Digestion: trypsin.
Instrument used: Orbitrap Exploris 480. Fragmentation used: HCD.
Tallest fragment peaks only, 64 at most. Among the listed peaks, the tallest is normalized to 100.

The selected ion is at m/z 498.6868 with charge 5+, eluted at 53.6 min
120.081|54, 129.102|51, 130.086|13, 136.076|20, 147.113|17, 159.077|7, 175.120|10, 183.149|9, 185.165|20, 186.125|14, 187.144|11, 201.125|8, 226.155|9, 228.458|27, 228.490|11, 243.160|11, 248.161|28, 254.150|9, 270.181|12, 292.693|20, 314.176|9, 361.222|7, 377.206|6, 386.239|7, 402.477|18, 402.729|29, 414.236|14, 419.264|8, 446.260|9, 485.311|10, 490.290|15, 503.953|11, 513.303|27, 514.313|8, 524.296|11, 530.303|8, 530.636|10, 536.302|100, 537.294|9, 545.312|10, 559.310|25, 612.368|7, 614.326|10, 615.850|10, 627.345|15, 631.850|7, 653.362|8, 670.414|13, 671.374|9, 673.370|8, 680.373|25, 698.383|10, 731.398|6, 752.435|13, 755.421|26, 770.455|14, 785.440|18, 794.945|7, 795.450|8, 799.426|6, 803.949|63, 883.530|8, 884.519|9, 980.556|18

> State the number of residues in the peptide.
The peptide is 24 residues long.

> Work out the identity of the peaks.
- 147.113: y1+ +K
- 248.161: y2+ +T
- 377.206: y3+ +E
- 490.290: y4+ +L
- 627.345: y5+ +H
- 314.176: y5++
- 698.383: y6+ +A
- 799.426: y7+ +T
- 755.421: y14++
- 503.953: y14+++
- 803.949: y15++ +P
- 536.302: y15+++
- 414.236: b4+
- 513.303: b5+ +V
- 612.368: b6+ +V
- 883.530: b9+ +GTL
- 130.086: y1-NH3+
- 680.373: y6-H2O+
- 794.945: y15-H2O++
- 980.556: y19-NH3++
- 752.435: b8-H2O+
- 129.102: a2+
- 386.239: a4+
- 485.311: a5+
- 159.077: int. GT
- 186.125: int. GK
- 795.450: y15-H2O++ M+1

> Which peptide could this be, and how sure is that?
VGKEVVGTLPGLRLPSSTAHLETK, 99%

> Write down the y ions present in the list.
y1, y2, y3, y4, y5, y6, y7, y14 and y15.

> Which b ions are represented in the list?
b4, b5, b6 and b9.

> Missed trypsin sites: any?
2, located after K3 and R13.